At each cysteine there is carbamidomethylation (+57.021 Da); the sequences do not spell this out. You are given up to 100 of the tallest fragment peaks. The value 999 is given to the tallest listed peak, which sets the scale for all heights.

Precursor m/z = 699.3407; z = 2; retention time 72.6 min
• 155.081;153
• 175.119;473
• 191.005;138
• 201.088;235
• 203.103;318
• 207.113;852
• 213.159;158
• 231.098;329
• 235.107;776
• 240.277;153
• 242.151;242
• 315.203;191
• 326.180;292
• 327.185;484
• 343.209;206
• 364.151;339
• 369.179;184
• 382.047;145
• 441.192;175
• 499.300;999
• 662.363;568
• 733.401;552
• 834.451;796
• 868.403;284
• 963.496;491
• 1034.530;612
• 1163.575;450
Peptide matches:
* AYEAETAYPNIR, confident, 99%
Chemical formula: C62H92N16O21 | Calculated monoisotopic mass: 1396.6623 Da | Mass error: +3.3 ppm | Intensity explained: 74% | Source protein: Metallophosphoesterase TT1561-like domain-containing protein (aq_1956, O67769) | Location: 110-121 | Protein's organism: Aquifex aeolicus | Termini: one end was not made by the enzyme
Fragment matches: y1 175.119, int(EA) 201.088, int(ET-CO) 203.103, a2 207.113, int(ET) 231.098, b2 235.107, b3 364.151, y4 499.300, y5 662.363, y6 733.401, y7 834.451, y8 963.496, y9 1034.530, y10 1163.575

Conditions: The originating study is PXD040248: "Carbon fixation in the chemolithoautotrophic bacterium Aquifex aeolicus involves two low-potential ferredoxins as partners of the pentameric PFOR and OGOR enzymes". Organism: Aquifex aeolicus. The sample: strain: VF5; material: cells; medium: SME mineral medium with thiosulfate under H2/CO2; time: late exponential phase; extract: total protein extract (5% SDS), S-Trap digestion. Cleavage enzyme: trypsin. MS/MS on Q Exactive, fragmentation by HCD.